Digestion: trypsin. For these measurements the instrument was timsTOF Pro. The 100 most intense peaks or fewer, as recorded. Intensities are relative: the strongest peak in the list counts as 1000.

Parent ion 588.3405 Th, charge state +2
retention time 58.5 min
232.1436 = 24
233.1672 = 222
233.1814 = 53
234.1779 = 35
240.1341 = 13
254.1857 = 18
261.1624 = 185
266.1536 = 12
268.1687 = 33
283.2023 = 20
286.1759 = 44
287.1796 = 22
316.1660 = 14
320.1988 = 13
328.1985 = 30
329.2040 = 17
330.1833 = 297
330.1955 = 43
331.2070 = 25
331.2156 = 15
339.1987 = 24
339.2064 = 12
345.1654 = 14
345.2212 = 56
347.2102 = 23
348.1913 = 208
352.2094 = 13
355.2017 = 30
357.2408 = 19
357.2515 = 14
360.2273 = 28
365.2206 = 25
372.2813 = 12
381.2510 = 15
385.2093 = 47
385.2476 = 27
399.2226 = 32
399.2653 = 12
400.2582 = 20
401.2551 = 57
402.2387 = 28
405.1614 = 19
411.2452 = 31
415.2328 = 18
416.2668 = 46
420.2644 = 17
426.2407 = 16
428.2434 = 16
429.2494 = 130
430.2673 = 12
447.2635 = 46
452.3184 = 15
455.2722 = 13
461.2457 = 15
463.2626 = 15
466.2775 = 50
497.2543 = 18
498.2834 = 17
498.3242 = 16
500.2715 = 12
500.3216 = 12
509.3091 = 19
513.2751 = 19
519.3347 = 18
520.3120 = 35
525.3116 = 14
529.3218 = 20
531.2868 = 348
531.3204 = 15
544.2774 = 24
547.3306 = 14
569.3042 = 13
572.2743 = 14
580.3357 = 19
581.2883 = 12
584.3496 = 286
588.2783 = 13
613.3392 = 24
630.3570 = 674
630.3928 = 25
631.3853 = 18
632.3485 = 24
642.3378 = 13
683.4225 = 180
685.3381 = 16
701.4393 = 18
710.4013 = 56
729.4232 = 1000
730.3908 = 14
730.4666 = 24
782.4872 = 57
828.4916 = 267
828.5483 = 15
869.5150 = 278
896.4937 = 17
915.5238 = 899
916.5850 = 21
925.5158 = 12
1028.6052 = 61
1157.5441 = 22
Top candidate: FLSVVVS[Formyl]ALGR
Posterior probability: 0.90
Modifications: formylation on S7 | Monoisotopic mass: 1174.6710 Da | Precursor error: -3.9 ppm | Intensity explained: 67% | Bonds covered: 9 of 10 | Precursor neutral mass: 1174.666 Da
Peak annotations: y2 (232.14); a2 (233.17); b2 (261.16); int(SVV) (286.18); a3 (320.20); y3-NH3 (328.20); b3-H2O (330.18); y3 (345.22); b3 (348.19); y7 2+ (365.22); int(VVS[Formyl]A) (385.21); int(VS[Formyl]AL) (399.22); y4 (416.27); b4-H2O (429.25); b4 (447.26); y5-H2O (513.28); y5 (531.29); y6-NH3 (613.34); y6 (630.36); y7 (729.42); y8 (828.49); y9 (915.52); y10 (1028.61)